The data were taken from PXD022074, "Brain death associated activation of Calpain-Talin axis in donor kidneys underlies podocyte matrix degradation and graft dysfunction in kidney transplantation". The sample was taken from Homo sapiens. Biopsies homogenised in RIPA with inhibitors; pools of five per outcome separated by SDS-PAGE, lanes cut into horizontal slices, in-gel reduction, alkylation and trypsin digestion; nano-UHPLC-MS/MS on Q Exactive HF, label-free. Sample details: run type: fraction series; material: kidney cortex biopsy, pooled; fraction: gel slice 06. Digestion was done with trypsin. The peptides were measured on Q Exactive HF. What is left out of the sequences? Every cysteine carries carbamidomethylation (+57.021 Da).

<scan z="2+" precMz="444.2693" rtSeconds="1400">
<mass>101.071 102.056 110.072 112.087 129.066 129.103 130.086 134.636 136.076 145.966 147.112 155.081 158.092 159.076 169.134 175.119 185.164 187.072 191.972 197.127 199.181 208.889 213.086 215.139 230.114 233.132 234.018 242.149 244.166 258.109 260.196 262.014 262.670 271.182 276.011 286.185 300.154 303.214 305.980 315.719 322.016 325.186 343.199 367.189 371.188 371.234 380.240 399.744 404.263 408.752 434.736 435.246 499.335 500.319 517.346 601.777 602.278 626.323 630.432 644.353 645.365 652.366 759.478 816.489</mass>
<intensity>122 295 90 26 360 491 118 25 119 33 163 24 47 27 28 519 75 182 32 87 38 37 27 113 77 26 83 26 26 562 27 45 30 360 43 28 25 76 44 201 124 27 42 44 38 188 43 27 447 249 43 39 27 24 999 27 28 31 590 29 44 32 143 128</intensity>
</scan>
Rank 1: AGEILTKR
P(correct): 0.99
Modified residues: none; Calculated monoisotopic mass: 886.5236 Da; Precursor mass error: +0.5 ppm; Intensity explained: 69%; Protein's organism: Homo sapiens; Observed mass: 886.524 Da
Annotated peaks: 101.071 a2, 102.056 immonium E, 112.087 immonium R-17, 129.066 b2, 158.092 y1-17, 159.076 GE-28 internal, 175.119 y1, 187.072 GE internal, 197.127 LT-18 internal, 215.139 LT internal, 230.114 a3, 258.109 b3, 286.185 y2-17, 300.154 GEI internal, 303.214 y2, 315.719 y5(2+), 371.234 y6-18(2+), 380.240 y6(2+), 399.744 y7-18(2+), 404.263 y3, 408.752 y7(2+), 499.335 y4-18, 500.319 y4-17, 517.346 y4, 630.432 y5, 759.478 y6, 816.489 y7